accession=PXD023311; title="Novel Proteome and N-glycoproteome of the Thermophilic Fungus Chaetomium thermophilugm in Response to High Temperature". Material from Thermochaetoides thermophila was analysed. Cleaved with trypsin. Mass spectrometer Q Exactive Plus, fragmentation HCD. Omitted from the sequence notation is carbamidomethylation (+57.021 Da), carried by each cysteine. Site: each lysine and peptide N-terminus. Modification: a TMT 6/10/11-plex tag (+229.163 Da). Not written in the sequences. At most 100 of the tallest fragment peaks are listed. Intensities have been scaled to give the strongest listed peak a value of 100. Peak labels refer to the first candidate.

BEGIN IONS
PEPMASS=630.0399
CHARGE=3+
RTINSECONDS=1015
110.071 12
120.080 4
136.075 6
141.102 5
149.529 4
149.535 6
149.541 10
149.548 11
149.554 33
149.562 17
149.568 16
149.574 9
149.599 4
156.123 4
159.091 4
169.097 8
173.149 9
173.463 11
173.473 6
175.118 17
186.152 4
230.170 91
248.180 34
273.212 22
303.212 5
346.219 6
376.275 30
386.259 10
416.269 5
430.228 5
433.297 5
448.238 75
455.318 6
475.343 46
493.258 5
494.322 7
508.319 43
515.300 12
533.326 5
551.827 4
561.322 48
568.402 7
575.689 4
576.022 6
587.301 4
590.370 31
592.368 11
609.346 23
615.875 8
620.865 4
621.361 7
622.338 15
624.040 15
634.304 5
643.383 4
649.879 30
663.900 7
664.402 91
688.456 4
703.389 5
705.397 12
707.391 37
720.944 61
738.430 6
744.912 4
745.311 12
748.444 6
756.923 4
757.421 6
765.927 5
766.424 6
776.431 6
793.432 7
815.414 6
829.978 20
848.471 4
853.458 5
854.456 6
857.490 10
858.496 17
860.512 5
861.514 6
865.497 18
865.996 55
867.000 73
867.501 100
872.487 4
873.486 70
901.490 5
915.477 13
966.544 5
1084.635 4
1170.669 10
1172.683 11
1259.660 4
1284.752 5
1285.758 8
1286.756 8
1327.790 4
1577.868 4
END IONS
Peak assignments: 159.091 imm. W, 230.170 cleaved tag, 376.275 y1, 448.238 b1, 475.343 y2, 508.319 b4^2, 533.326 a2, 561.322 b2, 568.402 LPK internal, 590.370 y3, 592.368 b6^2, 615.875 y7^2, 624.040 precursor-H2O^3, 649.879 b7^2, 664.402 y8^2, 705.397 y4, 707.391 b8^2, 720.944 y9^2, 738.430 PKPAD internal, 756.923 b9^2, 757.421 b9^2 iso1, 776.431 y5, 853.458 PKPADD internal, 873.486 y6, 1327.790 y8
Sequences that fit:
  W(+31.99)LPKPADDVK 90%
Modifications: dioxidation on W1
Chemical formula: C79[13C]12H145N16[15N]3O23
Theoretical neutral mass: 1887.1074 Da
Precursor mass error: -5.1 ppm
Matched intensity: 47%
Cleavages seen: 9 of 9
From protein: NADH-cytochrome b5 reductase (CTHT_0022690, G0S4G1)
Taxon: Chaetomium thermophilum
Order not fixed by the main ion series: none